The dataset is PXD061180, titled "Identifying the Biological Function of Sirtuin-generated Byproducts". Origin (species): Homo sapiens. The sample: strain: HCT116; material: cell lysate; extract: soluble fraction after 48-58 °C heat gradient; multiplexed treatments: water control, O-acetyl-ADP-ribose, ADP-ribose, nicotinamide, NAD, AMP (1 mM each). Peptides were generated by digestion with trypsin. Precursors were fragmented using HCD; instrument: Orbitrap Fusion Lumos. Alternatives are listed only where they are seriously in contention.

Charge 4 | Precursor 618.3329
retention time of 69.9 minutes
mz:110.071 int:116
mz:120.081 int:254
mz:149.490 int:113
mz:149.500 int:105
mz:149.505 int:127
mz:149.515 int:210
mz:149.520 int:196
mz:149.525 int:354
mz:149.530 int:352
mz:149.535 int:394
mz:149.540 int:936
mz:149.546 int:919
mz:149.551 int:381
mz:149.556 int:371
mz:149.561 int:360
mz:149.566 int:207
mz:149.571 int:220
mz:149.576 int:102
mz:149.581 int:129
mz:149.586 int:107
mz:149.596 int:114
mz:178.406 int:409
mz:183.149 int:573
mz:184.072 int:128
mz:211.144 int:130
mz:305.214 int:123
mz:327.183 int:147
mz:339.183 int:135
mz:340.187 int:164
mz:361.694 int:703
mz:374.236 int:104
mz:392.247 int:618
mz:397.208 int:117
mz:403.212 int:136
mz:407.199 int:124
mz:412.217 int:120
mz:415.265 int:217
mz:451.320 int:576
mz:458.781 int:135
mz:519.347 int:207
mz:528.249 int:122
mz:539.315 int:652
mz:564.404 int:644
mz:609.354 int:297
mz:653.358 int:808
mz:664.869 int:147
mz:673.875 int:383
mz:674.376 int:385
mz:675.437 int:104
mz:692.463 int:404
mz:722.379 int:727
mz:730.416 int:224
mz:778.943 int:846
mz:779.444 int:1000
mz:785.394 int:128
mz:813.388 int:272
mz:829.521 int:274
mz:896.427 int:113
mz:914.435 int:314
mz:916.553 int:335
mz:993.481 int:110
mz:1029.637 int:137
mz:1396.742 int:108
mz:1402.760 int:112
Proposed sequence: [TMTpro]-SFNC[Carbamidomethyl]TPIEGMLSHQLK[TMTpro] 99%
Modified residues: a TMTpro tag on the N-terminus, carbamidomethylation on C4 and a TMTpro tag on K16
Calculated monoisotopic mass: 2469.3005 Da
Explained intensity: 55%
Bond coverage: 14 of 15
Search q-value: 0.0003
From protein: Proliferation-associated protein 2G4 (PA2G4, Q9UQ80)
Fragment assignments:
mz:110.071 int:116 immonium H
mz:120.081 int:254 immonium F
mz:149.490 int:113 none
mz:149.500 int:105 none
mz:149.505 int:127 none
mz:149.515 int:210 none
mz:149.520 int:196 none
mz:149.525 int:354 none
mz:149.530 int:352 none
mz:149.535 int:394 none
mz:149.540 int:936 none
mz:149.546 int:919 none
mz:149.551 int:381 none
mz:149.556 int:371 none
mz:149.561 int:360 none
mz:149.566 int:207 none
mz:149.571 int:220 none
mz:149.576 int:102 none
mz:149.581 int:129 none
mz:149.586 int:107 none
mz:149.596 int:114 none
mz:178.406 int:409 none
mz:183.149 int:573 int. PI-CO
mz:184.072 int:128 none
mz:211.144 int:130 int. PI
mz:305.214 int:123 cleaved tag
mz:327.183 int:147 none
mz:339.183 int:135 none
mz:340.187 int:164 int. PIE
mz:361.694 int:703 none
mz:374.236 int:104 none
mz:392.247 int:618 b1
mz:397.208 int:117 int. PIEG
mz:403.212 int:136 none
mz:407.199 int:124 none
mz:412.217 int:120 none
mz:415.265 int:217 y4^2
mz:451.320 int:576 y1
mz:458.781 int:135 y5^2
mz:519.347 int:207 none
mz:528.249 int:122 int. PIEGM
mz:539.315 int:652 b2
mz:564.404 int:644 y2
mz:609.354 int:297 y8^2
mz:653.358 int:808 b3
mz:664.869 int:147 y9-H2O^2
mz:673.875 int:383 y9^2
mz:674.376 int:385 y9^2 isotope
mz:675.437 int:104 y3-NH3
mz:692.463 int:404 y3
mz:722.379 int:727 none
mz:730.416 int:224 y10^2
mz:778.943 int:846 y11^2
mz:779.444 int:1000 y11^2 isotope
mz:785.394 int:128 a4
mz:813.388 int:272 b4
mz:829.521 int:274 y4
mz:896.427 int:113 b5-H2O
mz:914.435 int:314 b5
mz:916.553 int:335 y5
mz:993.481 int:110 b6-H2O
mz:1029.637 int:137 y6
mz:1396.742 int:108 none
mz:1402.760 int:112 none